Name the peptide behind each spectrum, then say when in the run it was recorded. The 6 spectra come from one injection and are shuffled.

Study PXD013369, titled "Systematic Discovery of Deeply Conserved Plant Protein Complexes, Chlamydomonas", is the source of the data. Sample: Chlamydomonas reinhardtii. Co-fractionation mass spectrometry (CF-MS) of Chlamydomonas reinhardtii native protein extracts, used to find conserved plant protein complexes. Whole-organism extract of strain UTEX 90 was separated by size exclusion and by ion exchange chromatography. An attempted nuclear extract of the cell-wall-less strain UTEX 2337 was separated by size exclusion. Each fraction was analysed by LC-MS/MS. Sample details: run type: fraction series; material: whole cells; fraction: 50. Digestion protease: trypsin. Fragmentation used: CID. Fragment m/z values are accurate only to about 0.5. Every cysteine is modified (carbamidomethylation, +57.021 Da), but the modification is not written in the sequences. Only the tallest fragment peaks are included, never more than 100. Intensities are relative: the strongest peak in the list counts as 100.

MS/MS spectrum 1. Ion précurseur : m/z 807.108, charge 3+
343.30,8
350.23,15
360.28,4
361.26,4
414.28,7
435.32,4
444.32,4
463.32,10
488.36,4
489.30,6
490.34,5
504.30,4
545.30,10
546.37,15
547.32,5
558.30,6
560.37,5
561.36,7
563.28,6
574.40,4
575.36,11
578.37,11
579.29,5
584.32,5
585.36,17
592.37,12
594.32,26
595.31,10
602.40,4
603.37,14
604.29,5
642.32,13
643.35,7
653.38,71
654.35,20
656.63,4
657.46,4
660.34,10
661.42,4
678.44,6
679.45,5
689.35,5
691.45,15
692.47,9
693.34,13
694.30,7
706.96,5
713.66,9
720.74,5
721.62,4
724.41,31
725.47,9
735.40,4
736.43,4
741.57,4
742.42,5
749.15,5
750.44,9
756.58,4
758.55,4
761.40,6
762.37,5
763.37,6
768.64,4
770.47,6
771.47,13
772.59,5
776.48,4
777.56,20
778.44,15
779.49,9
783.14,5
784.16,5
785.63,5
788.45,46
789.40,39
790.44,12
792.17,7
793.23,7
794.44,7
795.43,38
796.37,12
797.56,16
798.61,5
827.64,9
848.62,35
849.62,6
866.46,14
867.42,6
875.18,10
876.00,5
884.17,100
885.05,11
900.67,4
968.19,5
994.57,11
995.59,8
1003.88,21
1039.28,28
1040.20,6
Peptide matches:
1. ISYAQPKPGEVAALQAAAPAAAPAR [0.99]
Assignments:
- 884.17: b18²⁺
- 653.38: y7
- 788.45: b7
- 795.43: y9
- 848.62: b17²⁺
- 724.41: y8
- 1039.28: b22²⁺
- 1003.88: b21²⁺
- 654.35: y7 M+1
- 777.56: b15²⁺
- 866.46: y10
- 642.32: b6-H2O
- 796.37: y9 M+1
- 994.57: y11
- 875.18: b18-H2O²⁺
- 660.34: b6
- 545.30: b5-H2O
- 725.47: y8 M+1
- 713.66: b14²⁺
- 995.59: y11 M+1
- 343.30: y3
- 414.28: y4
- 563.28: b5
- 661.42: b6 M+1
Eluted at 41.4 min

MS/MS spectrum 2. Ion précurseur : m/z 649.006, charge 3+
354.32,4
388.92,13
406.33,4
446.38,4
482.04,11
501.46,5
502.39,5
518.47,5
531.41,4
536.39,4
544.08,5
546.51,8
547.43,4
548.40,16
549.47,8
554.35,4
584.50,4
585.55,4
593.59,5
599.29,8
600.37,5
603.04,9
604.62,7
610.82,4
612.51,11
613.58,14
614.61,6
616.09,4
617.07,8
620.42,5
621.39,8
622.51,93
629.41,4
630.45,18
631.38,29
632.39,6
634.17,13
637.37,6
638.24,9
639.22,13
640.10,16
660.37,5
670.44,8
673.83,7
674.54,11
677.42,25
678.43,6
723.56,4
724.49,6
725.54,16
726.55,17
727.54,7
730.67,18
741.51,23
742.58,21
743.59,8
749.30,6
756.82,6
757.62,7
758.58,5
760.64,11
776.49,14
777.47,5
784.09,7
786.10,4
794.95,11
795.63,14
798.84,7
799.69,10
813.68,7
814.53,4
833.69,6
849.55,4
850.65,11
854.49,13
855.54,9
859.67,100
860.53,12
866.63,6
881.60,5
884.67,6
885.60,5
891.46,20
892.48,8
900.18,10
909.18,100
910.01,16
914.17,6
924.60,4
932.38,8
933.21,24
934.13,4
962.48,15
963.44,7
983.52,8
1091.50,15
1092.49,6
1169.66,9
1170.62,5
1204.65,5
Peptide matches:
1. KVEELAAIEADVENMRK [0.99]
Assignments:
- 909.18: y16²⁺
- 859.67: y15²⁺
- 677.42: y5
- 741.51: b7
- 891.46: y7
- 730.67: y13²⁺
- 548.40: y4
- 1091.50: y9
- 962.48: y8
- 776.49: y6
- 388.92: y6²⁺
- 854.49: b8
- 482.04: y8²⁺
- 794.95: y14²⁺
- 850.65: y15-H2O²⁺
- 900.18: b16²⁺ or y16-H2O²⁺
- 603.04: y10²⁺
- 1169.66: b11
- 638.24: y11²⁺
- 855.54: b8 M+1
- 892.48: y7 M+1
- 670.44: b6
- 549.47: y4 M+1
- 599.29: b5
- 983.52: b9
- 963.44: y8 M+1
- 678.43: y5 M+1
- 1092.49: y9 M+1
- 1170.62: b11 M+1
- 777.47: y6 M+1
- 660.37: y5-NH3
- 1204.65: y10
Eluted at 48.2 min

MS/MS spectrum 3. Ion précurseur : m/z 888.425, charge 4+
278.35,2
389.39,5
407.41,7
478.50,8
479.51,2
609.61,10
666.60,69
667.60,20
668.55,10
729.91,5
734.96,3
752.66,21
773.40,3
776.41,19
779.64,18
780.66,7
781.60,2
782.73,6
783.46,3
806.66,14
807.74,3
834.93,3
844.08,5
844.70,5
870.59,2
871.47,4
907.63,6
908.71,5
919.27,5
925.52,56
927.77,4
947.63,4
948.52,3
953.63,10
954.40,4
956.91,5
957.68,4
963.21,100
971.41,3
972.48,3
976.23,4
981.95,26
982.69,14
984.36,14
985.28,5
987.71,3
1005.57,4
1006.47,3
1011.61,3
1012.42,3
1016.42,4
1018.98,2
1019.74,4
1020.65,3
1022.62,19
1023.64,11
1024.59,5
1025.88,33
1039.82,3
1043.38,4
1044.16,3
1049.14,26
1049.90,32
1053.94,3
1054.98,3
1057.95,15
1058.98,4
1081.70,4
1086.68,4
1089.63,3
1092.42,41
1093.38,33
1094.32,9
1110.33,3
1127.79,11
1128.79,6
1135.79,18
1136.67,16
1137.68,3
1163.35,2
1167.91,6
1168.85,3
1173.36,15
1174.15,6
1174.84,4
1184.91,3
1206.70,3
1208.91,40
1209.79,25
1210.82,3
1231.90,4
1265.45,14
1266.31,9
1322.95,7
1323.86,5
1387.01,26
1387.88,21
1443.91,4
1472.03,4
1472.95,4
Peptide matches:
1. FYDGLAQELVAHGHSLDIFACALDQIGMAEMK [0.99]
Assignments:
- 666.60: y6
- 981.95: b27³⁺
- 1387.01: b25²⁺
- 1022.62: y9
- 1135.79: y10
- 779.64: y7
- 1057.95: b19²⁺
- 1265.45: b23²⁺
- 984.36: b18²⁺
- 1023.64: y9 M+1
- 609.61: y5
- 478.50: y4
- 1322.95: b24²⁺
- 407.41: y3
- 780.66: y7 M+1
- 389.39: y3-H2O
- 1472.03: b27²⁺
- 927.77: b17²⁺
- 1206.70: y11
- 479.51: y4 M+1
- 278.35: y2
Eluted at 60.7 min

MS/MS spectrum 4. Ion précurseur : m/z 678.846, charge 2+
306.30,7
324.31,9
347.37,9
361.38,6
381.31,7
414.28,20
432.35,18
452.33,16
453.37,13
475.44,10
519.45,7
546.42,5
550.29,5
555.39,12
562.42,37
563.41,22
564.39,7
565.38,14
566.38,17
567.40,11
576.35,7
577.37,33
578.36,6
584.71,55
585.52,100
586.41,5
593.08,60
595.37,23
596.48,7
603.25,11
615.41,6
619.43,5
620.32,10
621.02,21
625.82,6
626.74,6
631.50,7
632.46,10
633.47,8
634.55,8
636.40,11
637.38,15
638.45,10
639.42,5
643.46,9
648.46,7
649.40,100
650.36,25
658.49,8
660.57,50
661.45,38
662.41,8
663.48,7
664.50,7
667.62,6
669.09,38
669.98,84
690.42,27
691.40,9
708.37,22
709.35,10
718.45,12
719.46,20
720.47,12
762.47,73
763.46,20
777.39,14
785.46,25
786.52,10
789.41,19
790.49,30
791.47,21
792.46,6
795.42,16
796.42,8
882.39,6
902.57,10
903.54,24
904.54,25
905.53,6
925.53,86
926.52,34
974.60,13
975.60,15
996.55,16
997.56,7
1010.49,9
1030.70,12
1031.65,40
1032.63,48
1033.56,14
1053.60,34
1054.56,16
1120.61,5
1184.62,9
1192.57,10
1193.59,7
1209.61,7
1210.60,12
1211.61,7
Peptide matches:
1. ATMGAYISSQTVK [0.99]
Assignments:
- 649.40: y6
- 925.53: y8
- 669.98: precursor-H2O²⁺
- 762.47: y7
- 593.08: y11²⁺
- 562.42: y5
- 926.52: y8 M+1
- 1053.60: y10
- 690.42: b7-H2O
- 650.36: y6 M+1
- 595.37: b6
- 708.37: b7
- 414.28: b5-H2O
- 763.46: y7 M+1
- 432.35: b5
- 996.55: y9
- 1054.56: y10 M+1
- 795.42: b8
- 777.39: b8-H2O
- 1210.60: b12
- 475.44: y4
- 1192.57: b12-H2O
- 709.35: b7 M+1
- 643.46: y12²⁺
- 347.37: y3
- 691.40: b7-H2O M+1
- 1010.49: b10
- 1184.62: y11
- 796.42: b8 M+1
- 596.48: b6 M+1
- 997.56: y9 M+1
- 1211.61: b12 M+1
- 631.50: y6-H2O
- 882.39: b9
Eluted at 33.5 min

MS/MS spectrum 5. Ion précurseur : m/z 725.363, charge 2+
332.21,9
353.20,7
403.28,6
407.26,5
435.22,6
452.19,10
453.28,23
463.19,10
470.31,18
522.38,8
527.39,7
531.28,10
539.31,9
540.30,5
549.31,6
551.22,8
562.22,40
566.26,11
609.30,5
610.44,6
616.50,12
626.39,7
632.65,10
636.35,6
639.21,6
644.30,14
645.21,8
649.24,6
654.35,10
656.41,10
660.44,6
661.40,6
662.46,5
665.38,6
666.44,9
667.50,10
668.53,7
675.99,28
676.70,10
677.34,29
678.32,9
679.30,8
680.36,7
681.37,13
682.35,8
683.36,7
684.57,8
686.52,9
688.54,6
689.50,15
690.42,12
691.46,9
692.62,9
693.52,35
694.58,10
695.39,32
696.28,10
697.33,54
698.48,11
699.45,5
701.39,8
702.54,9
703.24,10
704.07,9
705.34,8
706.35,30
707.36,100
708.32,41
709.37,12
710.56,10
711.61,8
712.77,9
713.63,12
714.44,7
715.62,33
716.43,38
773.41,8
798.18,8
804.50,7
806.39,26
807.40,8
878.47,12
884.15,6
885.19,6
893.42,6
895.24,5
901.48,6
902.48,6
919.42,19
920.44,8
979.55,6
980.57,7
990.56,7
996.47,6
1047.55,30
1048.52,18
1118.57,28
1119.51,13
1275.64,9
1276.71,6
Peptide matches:
1. M(ox)ALAGALEQM(ox)QVR [0.99]
Assignments:
- 716.43: precursor-H2O²⁺
- 1047.55: y9
- 677.34: y5
- 1118.57: y10
- 806.39: y6
- 919.42: y7
- 644.30: b7
- 1119.51: y10 M+1
- 616.50: y11²⁺
- 531.28: b6 or y4-H2O
- 1275.64: b12
- 332.21: b3
- 678.32: y5 M+1
- 773.41: b8
- 920.44: y7 M+1
- 807.40: y6 M+1
- 626.39: b7-H2O
- 990.56: y8
- 549.31: y4
- 1276.71: b12 M+1
- 403.28: b4
Eluted at 32.6 min

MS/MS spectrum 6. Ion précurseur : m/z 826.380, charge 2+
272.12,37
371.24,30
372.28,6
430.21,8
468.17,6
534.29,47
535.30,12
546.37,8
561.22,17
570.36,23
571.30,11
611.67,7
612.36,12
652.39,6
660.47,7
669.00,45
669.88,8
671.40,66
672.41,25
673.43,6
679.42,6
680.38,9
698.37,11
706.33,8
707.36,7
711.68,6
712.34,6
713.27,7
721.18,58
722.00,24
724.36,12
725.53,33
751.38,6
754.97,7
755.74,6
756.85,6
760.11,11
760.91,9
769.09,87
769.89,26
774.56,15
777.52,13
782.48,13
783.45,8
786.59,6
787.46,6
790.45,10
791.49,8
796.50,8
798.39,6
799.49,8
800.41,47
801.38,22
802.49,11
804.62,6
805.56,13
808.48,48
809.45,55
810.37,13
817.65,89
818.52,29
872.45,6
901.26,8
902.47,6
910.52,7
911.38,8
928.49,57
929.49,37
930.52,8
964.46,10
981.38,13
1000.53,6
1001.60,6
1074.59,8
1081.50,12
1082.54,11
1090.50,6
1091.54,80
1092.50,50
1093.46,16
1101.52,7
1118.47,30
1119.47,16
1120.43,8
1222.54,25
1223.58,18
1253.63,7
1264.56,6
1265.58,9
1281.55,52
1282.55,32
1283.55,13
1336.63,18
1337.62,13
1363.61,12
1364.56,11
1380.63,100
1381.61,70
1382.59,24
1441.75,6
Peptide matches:
1. DSLNMYQEHYVPR [0.99]
Assignments:
- 1380.63: b11
- 817.65: precursor-H2O²⁺
- 769.09: y12²⁺
- 1091.54: y8
- 1381.61: b11 M+1
- 671.40: y5
- 928.49: y7
- 1281.55: b10
- 1092.50: y8 M+1
- 534.29: y4
- 800.41: y6
- 669.00: y10²⁺
- 929.49: y7 M+1
- 272.12: y2
- 725.53: y11²⁺
- 1282.55: b10 M+1
- 371.24: y3
- 1118.47: b9
- 672.41: y5 M+1
- 1222.54: y9
- 801.38: y6 M+1
- 1223.58: y9 M+1
- 1336.63: y10
- 561.22: b5
- 1119.47: b9 M+1
- 981.38: b8
- 1337.62: y10 M+1
- 724.36: b6
- 535.30: y4 M+1
- 1363.61: b11-NH3
- 1364.56: b11-NH3 M+1
- 964.46: b8-NH3
- 546.37: y8²⁺
- 1074.59: y8-NH3
- 706.33: b6-H2O
- 430.21: b4
- 910.52: y7-H2O
- 1101.52: b9-NH3
- 1253.63: a10
- 1264.56: b10-NH3
- 1090.50: a9
- 372.28: y3 M+1
Eluted at 36.5 min